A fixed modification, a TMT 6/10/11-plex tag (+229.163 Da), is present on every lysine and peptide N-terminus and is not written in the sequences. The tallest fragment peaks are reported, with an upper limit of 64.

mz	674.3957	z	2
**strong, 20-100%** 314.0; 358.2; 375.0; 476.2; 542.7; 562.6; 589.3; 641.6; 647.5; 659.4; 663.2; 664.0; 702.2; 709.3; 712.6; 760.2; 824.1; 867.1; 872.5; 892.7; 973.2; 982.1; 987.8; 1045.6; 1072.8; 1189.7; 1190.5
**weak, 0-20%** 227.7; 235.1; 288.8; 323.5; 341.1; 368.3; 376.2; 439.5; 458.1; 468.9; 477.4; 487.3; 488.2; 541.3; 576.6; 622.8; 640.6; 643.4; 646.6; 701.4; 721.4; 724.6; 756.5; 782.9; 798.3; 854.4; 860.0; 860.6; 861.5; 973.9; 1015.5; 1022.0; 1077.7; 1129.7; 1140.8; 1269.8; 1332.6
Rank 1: MDILSALVTR
Conf.: firm
Not ruled out: none found
Elemental formula: C56[13C]4H107N14[15N]O17S
Matched intensity: 29%
Cleavages seen: 6 of 9
Peptide ends: one end was not made by the enzyme
Residues the ladder does not order: S5-A6, V8-R10
Labelled peaks:
y8	872.5
b2	476.2
b4	702.2
b7	973.2
y9	987.8
b3	589.3
y3	375.0
y3-17	358.2
y5-18	541.3
y8-18	854.4
y4	488.2
b2-18	458.1

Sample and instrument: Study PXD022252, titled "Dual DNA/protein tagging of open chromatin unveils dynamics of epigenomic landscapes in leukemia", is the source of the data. Taxonomy: Homo sapiens. Sample details: material: nuclear lysate; extract: streptavidin enrichment of biotin-tagged chromatin proteins. The enzyme used for digestion was trypsin. These are CID spectra acquired on LTQ Orbitrap. Low-resolution MS/MS; allow 0.5 m/z on fragment masses.